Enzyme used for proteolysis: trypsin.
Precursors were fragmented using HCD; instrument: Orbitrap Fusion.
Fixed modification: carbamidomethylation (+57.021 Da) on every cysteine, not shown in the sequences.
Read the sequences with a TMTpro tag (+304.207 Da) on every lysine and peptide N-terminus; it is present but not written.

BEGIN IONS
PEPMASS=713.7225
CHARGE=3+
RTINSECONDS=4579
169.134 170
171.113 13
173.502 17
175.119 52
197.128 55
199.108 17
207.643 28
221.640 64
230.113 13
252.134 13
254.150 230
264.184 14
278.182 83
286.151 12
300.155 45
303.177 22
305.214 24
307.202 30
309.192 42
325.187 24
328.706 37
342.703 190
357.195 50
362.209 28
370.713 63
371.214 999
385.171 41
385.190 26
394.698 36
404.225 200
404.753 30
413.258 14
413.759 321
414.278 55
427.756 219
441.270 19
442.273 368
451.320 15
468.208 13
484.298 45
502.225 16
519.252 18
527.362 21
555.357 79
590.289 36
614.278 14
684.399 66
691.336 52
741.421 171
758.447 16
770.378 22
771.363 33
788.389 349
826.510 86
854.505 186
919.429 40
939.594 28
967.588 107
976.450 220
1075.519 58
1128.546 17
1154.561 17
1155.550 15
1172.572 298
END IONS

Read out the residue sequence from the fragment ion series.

Precursor neutral mass is 2138.146 Da (m/z 713.7225, charge state 3+).

y series, reading in from the C-terminus, initial value water plus a proton (19.018):
y1 175.119: +156.101 = R
y2 303.177: +128.058 = Q
y3 404.225: +101.048 = T
y4 519.252: +115.027 = D
y5 590.289: +71.037 = A
y6 691.336: +101.047 = T
y7 788.389: +97.053 = P
y8 919.429: +131.040 = M
y9 976.450: +57.021 = G
y10 1075.519: +99.069 = V
y11 1172.572: +97.053 = P
Subtract the last y ion from the whole peptide (MH+): 966.58 = a gap, left open

In the b series, reading runs from the N-terminus and begins at a proton (1.007):
b1 442.273: +441.266 = H with the terminal +304.21
b2 555.357: +113.084 = L/I
b3 684.399: +129.042 = E
b4 741.421: +57.022 = G
b5 854.505: +113.084 = L/I
b6 967.588: +113.083 = L/I

For the matched peptide, HLEGLLPVGMPTADTQR, the calculated mass is 2138.148 Da. The ladders do not distinguish L from I.

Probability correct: 99%
Peak assignments: 169.134 = int PV-CO, 171.113 = int GL, 175.119 = y1, 197.128 = int PV, 199.108 = int PT, 221.640 = b1++, 230.113 = int TQ, 254.150 = int PVG, 278.182 = b2++, 286.151 = y2-NH3, 300.155 = int LEG, 303.177 = y2, 305.214 = cleaved tag, 342.703 = b3++, 362.209 = b4-H2O++, 371.214 = b4++, 385.171 = int PTAD, 385.190 = int PVGM, 394.698 = y7++, 404.225 = y3, 414.278 = a1, 427.756 = b5++, 442.273 = b1, 484.298 = b6++, 502.225 = y4-NH3, 519.252 = y4, 527.362 = a2, 555.357 = b2, 590.289 = y5, 614.278 = int PTADTQ, 684.399 = b3, 691.336 = y6, 741.421 = b4, 770.378 = y7-H2O, 771.363 = y7-NH3, 788.389 = y7, 826.510 = a5, 854.505 = b5, 919.429 = y8, 939.594 = a6, 967.588 = b6, 976.450 = y9, 1075.519 = y10, 1154.561 = y11-H2O, 1155.550 = y11-NH3, 1172.572 = y11